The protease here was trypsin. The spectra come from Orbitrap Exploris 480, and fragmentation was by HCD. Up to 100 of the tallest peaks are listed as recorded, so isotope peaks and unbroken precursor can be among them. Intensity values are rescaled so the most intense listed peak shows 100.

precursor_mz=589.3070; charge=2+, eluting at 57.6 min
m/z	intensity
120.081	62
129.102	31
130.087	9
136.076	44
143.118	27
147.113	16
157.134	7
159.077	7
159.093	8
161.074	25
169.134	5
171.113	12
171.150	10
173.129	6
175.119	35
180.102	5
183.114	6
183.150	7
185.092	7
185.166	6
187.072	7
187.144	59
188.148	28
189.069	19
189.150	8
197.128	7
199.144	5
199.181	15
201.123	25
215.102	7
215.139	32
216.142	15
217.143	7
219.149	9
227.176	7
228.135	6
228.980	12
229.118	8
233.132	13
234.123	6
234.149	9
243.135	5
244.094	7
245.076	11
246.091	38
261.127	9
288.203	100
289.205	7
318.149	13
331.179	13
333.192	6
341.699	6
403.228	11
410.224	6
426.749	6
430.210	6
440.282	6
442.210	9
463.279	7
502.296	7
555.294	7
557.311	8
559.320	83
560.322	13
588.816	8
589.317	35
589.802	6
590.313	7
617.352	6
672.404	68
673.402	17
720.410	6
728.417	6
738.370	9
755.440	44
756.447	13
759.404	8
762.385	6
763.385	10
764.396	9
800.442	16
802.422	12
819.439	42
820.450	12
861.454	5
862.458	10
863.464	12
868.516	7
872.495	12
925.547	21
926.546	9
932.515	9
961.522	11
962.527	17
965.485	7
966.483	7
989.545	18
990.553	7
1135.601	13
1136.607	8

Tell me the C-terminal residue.
Residue: arginine (R).

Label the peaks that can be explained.
- 175.119: y1 +R
- 288.203: y2 +L
- 403.228: y3 +D
- 502.296: y4 +V
- 559.320: y5 +G
- 672.404: y6 +I
- 819.439: y7 +M[Oxidation]
- 410.224: y7++
- 932.515: y8 +L
- 989.545: y9 +G
- 189.069: b2 +GM
- 246.091: b3 +G
- 755.440: y7-CH4SO
- 925.547: y9-CH4SO
- 442.210: b5-CH4SO
- 555.294: b6-CH4SO
- 161.074: a2
- 557.311: precursor-CH4SO++
- 318.149: int GLM[Oxidation]
- 289.205: y2 isotope
- 560.322: y5 isotope
- 673.402: y6 isotope
- 756.447: y7-CH4SO isotope
- 926.546: y9-CH4SO isotope
- 990.553: y9 isotope

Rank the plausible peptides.
GMGLM[Oxidation]IGVDLR (prob. 99%)